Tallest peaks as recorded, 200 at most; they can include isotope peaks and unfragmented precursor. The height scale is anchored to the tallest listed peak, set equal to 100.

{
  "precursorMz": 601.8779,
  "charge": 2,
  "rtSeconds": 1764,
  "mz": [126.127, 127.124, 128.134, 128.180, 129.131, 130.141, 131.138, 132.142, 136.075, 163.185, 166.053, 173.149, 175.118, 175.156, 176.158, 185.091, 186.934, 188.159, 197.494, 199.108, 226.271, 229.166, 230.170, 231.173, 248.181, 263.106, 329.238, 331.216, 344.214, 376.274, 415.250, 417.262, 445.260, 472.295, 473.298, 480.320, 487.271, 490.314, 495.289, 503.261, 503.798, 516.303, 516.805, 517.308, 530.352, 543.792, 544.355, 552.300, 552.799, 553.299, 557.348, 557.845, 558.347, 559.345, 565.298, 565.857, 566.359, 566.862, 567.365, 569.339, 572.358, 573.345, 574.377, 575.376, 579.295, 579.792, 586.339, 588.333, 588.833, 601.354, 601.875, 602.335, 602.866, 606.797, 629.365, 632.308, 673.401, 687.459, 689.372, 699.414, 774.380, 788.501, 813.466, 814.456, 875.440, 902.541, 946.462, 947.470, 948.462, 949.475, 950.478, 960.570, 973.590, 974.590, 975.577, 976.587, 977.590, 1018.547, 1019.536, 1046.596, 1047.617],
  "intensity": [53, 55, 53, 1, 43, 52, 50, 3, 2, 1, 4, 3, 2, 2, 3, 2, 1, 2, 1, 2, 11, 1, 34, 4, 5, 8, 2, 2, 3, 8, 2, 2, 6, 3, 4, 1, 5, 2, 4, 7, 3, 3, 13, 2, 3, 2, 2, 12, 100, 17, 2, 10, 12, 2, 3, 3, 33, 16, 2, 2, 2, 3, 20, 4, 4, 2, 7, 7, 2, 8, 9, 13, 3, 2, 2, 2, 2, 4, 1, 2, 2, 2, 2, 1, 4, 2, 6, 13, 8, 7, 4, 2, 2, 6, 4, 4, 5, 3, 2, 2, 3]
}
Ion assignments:
376.274,y1
574.377,y3
687.459,y4
788.501,y5
344.214,b1
415.250,b2
516.303,b3
557.348,y3-NH3
601.875,precursor 2+
230.170,whole tag
126.127,reporter ion
127.124,reporter ion
128.134,reporter ion
129.131,reporter ion
130.141,reporter ion
131.138,reporter ion
132.142,reporter ion iso1
231.173,whole tag iso1
517.308,b3 iso1
575.376,y3 iso1
Peptide candidates:
#1 (+229.16)-NATIPTK(+229.16)	strong, 90%
Modified residues: a TMT 6/10/11-plex tag on the N-terminus and a TMT 6/10/11-plex tag on K7
Elemental formula: C48[13C]8H97N11[15N]2O15
Theoretical neutral mass: 1201.7436 Da
Mass error: -2.0 ppm
Backbone bonds with an ion: 5 of 6
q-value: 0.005
Organism: Homo sapiens
Observed mass: 1201.741 Da
Stretches of unproven order: P5-T6

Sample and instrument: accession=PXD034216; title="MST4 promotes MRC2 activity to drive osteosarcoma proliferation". The sample was prepared from Homo sapiens. Recorded for this sample: strain: SaOS-2; material: osteosarcoma cells; tmt mix: MST4 overexpression and empty vector control, three replicates each. The digesting enzyme was trypsin. These are HCD spectra acquired on Orbitrap Fusion.